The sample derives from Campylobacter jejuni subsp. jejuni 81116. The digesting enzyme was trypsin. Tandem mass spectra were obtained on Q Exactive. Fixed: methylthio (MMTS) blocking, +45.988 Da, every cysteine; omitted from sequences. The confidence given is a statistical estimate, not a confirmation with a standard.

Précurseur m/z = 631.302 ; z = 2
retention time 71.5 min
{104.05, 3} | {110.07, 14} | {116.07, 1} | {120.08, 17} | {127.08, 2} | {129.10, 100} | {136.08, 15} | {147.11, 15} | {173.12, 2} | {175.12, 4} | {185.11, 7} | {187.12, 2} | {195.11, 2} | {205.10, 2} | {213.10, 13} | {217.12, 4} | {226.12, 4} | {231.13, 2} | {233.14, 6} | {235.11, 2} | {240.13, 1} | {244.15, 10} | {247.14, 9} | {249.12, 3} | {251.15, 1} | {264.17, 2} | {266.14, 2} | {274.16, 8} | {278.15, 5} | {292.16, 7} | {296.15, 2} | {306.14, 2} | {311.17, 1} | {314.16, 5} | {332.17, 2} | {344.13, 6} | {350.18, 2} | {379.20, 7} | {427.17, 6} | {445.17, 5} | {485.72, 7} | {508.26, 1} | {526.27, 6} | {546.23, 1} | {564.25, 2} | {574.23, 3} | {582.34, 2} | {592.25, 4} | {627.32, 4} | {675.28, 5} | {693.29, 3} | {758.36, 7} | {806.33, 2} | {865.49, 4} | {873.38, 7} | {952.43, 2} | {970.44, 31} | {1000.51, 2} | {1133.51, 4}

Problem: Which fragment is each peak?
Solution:
y1-H2O: 129.10
y8: 970.44
F immonium: 120.08
Y immonium: 136.08
b2-H2O: 274.16
y3: 379.20
y8++: 485.72
y7: 873.38
y6: 758.36
b2: 292.16
y4: 526.27
y2: 278.15
PDMT internal: 445.17
y5++: 314.16
y9: 1133.51
y5: 627.32
PDMTF internal: 592.25
PDMTFT internal: 693.29
M immonium: 104.05
y8-H2O: 952.43
a2: 264.17
y4-H2O: 508.26

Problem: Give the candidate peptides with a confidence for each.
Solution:
1. KYPDMTFTMK (99%)

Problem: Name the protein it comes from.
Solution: Polyisoprenoid-binding protein (BG735_03575, A0A5T0PXU1), residues 98 to 107 (other genes whose proteins hold it: 14).